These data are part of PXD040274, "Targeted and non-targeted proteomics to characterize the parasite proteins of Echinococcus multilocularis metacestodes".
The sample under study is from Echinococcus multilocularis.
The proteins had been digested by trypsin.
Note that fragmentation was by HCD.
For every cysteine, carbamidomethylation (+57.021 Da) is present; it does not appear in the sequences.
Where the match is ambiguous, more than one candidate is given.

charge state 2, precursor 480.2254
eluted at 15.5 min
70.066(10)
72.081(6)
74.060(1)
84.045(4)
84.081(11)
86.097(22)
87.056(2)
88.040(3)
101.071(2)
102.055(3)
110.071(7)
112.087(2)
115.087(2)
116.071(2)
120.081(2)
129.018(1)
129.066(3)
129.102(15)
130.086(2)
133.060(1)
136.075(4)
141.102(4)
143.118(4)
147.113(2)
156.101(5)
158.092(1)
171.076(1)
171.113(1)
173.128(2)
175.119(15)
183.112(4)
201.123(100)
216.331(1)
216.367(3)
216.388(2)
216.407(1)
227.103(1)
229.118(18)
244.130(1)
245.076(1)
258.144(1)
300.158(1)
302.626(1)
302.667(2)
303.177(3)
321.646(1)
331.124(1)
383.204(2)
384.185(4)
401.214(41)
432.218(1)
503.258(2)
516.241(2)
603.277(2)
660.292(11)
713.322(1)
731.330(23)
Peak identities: P immonium = 70.066, E-H2O immonium = 84.045, L/I immonium = 86.097, a1 = 88.040, int. AG-CO = 101.071, E immonium = 102.055, R-NH3 immonium = 112.087, int. AG = 129.066, y1-NH3 = 158.092, y1 = 175.119, a2 = 201.123, int. PE = 227.103, b2 = 229.118, b3 = 300.158, y6-H2O++ = 321.646, int. AGSD = 331.124, y3-H2O = 383.204, y3-NH3 = 384.185, y3 = 401.214, y4 = 516.241, y5 = 603.277, y6 = 660.292, y7-H2O = 713.322, y7 = 731.330
Top candidate: DIAGSDPER
Probability: 0.99
Runners-up: none found
Formula: C38H62N12O17 | Bond coverage: 6 of 8 | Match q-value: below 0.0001 | Residues the ladder does not order: D1-I2, P7-E8